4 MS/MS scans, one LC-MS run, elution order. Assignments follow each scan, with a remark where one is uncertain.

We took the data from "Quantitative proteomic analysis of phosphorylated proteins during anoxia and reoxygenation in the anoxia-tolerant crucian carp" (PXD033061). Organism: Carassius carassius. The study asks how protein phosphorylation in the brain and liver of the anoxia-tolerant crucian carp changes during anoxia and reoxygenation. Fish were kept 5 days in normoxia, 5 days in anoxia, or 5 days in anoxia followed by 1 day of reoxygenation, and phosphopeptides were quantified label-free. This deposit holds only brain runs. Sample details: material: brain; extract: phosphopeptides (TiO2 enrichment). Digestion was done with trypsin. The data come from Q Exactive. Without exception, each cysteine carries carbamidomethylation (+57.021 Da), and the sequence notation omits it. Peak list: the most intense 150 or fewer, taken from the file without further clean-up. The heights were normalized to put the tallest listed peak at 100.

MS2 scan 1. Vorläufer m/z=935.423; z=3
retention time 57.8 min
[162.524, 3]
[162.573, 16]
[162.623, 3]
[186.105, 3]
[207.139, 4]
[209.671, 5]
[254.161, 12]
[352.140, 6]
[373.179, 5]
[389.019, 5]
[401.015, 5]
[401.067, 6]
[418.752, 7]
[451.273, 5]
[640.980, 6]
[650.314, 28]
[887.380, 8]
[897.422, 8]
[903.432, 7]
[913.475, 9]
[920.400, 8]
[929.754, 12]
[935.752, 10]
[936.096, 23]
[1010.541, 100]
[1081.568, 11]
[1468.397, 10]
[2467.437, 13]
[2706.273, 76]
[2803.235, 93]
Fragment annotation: 451.273 y3, 913.475 y7, 1010.541 y8, 1081.568 y9, 254.161 b2, 929.754 parent-NH3^3+
Rank 1: RPNADS[Phospho]DEEEDKGSIAPPIHDIYR [40%]; or RPNADSDEEEDKGS[Phospho]IAPPIHDIYR [20%]
The site of the modification is ambiguous.
Precursor neutral mass: 2803.247 Da

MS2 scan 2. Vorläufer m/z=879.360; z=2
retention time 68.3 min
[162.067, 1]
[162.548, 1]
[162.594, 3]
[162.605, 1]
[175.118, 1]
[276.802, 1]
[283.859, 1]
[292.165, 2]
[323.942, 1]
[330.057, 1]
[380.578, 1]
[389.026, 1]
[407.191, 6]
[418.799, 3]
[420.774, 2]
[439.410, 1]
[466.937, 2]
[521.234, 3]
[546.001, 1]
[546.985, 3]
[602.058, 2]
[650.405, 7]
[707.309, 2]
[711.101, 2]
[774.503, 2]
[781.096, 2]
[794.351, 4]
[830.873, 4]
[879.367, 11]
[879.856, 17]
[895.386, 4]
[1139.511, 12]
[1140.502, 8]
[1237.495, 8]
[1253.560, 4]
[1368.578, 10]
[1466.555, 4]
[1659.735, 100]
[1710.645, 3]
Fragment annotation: 175.118 y1, 1237.495 y11, 1466.555 y13, 292.165 b2, 407.191 b3, 521.234 b4, 707.309 y7-H3PO4, 895.386 y9-H3PO4, 1139.511 y11-H3PO4, 1253.560 y12-H3PO4, 1368.578 y13-H3PO4
Rank 1: YKDNPFTSGDS[Phospho]FGSR [45%]; or YKDNPFTSGDSFGS[Phospho]R [45%]; or YKDNPFTS[Phospho]GDSFGSR [10%]
The site of the modification is ambiguous.
Precursor neutral mass: 1756.705 Da

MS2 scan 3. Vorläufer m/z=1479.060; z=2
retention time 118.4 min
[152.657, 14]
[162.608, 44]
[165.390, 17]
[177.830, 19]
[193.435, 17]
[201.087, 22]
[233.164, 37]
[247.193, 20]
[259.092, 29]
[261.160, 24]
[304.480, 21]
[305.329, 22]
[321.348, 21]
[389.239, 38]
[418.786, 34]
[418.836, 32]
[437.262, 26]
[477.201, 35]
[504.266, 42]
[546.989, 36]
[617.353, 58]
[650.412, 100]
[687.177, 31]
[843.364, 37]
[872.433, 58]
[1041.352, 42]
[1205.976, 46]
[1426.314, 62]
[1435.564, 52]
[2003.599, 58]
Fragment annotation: 389.239 y3, 504.266 y4, 617.353 y5, 261.160 b2, 872.433 y8-H3PO4, 233.164 a2, 477.201 int(FAEE)
Rank 1: IFAEEEDDYEDEEEEDAS[Phospho]DLDIEK [60%]
Precursor neutral mass: 2956.105 Da

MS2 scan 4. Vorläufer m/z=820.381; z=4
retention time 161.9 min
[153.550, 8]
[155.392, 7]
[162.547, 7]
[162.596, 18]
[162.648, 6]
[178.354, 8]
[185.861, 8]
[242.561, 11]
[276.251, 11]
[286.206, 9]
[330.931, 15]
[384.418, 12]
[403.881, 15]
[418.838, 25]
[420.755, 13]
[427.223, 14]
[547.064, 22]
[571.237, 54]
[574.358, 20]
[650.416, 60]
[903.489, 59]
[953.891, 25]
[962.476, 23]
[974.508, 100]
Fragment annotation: 574.358 y6, 903.489 y9, 974.508 y10, 571.237 b11^2+, 953.891 b17^2+
Rank 1: HSHM[Oxidation]SSSGSINMLES[Phospho]PQLATLADDVTAALAK [40%]; or HSHMSSSGSINM[Oxidation]LES[Phospho]PQLATLADDVTAALAK [10%]
The site of the modification is ambiguous.
Precursor neutral mass: 3277.495 Da